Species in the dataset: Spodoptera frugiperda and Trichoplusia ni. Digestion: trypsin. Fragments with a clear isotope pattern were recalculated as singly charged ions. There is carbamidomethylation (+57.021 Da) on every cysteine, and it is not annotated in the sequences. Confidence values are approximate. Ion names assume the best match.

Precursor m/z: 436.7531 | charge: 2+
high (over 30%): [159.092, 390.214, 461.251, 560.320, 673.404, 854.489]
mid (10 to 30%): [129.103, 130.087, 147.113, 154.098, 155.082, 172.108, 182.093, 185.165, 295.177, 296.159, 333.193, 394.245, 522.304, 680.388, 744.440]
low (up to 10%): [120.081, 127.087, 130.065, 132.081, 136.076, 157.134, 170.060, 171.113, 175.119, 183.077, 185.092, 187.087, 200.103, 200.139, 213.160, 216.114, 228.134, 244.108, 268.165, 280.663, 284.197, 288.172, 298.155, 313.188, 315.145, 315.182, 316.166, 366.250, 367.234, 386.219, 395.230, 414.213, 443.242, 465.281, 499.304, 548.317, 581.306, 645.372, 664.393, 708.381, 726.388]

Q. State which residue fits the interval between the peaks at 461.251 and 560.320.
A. The two peaks differ by 99.069; this matches valine (V), residue mass 99.068.

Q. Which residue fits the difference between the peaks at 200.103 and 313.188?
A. The distance between the peaks is 113.085, which fits the residue mass of leucine or isoleucine (L/I), 113.084.

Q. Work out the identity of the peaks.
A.
- 147.113: y1
- 333.193: y2
- 390.214: y3
- 461.251: y4
- 560.320: y5
- 280.663: y5 2+
- 673.404: y6
- 744.440: y7
- 200.103: b2
- 313.188: b3
- 726.388: b7
- 129.103: y1-H2O
- 130.087: y1-NH3
- 315.182: y2-H2O
- 316.166: y2-NH3
- 443.242: y4-H2O
- 182.093: b2-H2O
- 183.077: b2-NH3
- 295.177: b3-H2O
- 296.159: b3-NH3
- 394.245: b4-H2O
- 395.230: b4-NH3
- 465.281: b5-H2O
- 522.304: b6-H2O
- 708.381: b7-H2O
- 172.108: a2
- 171.113: internal VA
- 185.165: internal LV-CO
- 213.160: internal LV
- 216.114: internal GW-CO
- 228.134: internal VAG
- 244.108: internal GW
- 284.197: internal ALV
- 315.145: internal AGW
- 414.213: internal VAGW
- 159.092: imm. W

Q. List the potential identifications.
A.
1. QALVAGWK (prob. 99%)

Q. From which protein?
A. Drebrin-like protein (LOC113497588, A0A7E5VXH4, Trichoplusia ni), residues 10 to 17.

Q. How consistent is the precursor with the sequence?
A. The theoretical value, m/z 436.7531, yields a relative error of +0.1 ppm.

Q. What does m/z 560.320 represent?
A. At m/z 560.320 the ion is y5, which denotes the last 5 residues (VAGWK), charge 1+.